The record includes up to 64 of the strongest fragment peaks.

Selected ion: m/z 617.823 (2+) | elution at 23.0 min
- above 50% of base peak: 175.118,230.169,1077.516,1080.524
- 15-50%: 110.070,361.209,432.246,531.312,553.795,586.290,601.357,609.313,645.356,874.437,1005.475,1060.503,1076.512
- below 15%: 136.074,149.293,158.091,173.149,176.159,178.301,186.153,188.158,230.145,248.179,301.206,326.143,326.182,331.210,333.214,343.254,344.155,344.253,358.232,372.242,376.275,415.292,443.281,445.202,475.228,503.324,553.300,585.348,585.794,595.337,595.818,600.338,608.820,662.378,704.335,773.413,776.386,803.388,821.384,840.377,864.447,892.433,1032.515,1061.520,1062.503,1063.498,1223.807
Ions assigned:
230.17  cleaved tag
175.12  y1
432.25  b2
874.44  y8
361.21  b1
531.31  b3
609.31  precursor-NH3++
645.36  b4
158.09  y1-NH3
803.39  y7
333.21  a1
773.41  b5
608.82  precursor-H2O++
704.34  y6
344.16  y3-NH3
445.20  y4-NH3
503.32  a3
Proposed sequence: [TMT6plex]-MAVNQTGER, probability 99%
Elemental formula: C47[13C]4H88N15[15N]O17S
Calculated mass: 1233.6339 Da
Bonds covered: 6 of 8
From protein: Serine-protein kinase ATM (Atm, Q62388)
Taxon: Mus musculus
Measured neutral mass: 1233.631 Da
Order not shown by the fragments: T6-E8

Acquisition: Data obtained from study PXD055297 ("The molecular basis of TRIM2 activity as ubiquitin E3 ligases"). Species listed for the study: Homo sapiens and Mus musculus. Sample conditions: method: TMT isobaric labelling, high pH reversed-phase fractionation, nanoLC-MS/MS DDA; fraction: fraction 7. The enzyme used for digestion was trypsin. Fragmentation | HCD.